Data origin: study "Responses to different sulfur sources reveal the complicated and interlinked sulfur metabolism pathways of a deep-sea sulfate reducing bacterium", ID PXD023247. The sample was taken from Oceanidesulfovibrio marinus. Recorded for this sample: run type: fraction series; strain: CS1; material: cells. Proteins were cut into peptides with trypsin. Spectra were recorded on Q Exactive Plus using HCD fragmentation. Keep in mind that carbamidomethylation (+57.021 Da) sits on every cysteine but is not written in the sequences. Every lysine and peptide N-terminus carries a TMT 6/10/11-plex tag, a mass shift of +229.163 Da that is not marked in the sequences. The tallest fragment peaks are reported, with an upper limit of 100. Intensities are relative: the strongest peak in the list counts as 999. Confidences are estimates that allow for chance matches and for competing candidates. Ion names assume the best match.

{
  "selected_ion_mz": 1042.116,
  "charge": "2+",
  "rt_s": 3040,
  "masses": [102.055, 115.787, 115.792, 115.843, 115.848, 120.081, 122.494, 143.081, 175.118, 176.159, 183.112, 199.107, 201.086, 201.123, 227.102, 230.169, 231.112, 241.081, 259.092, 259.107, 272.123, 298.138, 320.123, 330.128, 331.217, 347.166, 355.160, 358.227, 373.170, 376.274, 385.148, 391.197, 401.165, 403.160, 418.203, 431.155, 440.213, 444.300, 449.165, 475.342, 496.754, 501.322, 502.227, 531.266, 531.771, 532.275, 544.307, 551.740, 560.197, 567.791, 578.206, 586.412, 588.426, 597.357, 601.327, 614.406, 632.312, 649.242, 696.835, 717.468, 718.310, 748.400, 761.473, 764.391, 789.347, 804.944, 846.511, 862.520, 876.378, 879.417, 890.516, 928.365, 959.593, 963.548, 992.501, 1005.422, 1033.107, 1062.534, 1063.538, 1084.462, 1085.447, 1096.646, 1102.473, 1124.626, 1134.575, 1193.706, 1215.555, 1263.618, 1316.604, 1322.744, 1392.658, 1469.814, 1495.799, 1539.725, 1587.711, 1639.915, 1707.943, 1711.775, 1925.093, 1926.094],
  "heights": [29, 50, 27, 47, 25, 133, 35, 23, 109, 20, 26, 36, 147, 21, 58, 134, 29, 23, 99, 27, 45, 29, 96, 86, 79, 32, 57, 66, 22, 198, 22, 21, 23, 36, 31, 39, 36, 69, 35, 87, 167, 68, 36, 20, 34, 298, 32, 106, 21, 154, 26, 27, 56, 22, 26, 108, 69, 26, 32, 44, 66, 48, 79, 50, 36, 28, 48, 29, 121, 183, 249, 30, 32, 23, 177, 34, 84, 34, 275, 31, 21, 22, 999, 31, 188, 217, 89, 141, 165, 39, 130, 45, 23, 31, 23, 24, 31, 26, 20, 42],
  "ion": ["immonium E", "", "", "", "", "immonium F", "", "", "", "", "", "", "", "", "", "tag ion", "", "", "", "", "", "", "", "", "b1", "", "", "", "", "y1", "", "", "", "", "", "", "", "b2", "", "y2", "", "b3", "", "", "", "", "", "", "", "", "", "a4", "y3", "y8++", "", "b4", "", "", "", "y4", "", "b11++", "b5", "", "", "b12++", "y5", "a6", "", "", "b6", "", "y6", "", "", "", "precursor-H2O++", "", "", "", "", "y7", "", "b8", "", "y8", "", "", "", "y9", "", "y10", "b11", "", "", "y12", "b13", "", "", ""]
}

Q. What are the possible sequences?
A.
1) TLGLFEPHLEEIVK (0.99)

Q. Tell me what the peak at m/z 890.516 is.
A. Ion b6 is the peak at m/z 890.516: the first 6 residues (TLGLFE), charge 1+.

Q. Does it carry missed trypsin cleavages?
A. The peptide contains none.

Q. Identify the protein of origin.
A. glycine dehydrogenase (aminomethyl-transferring) (E8L03_06065, A0ABX6NFY4), residues 216 to 229; number of other genes with the same peptide: 1.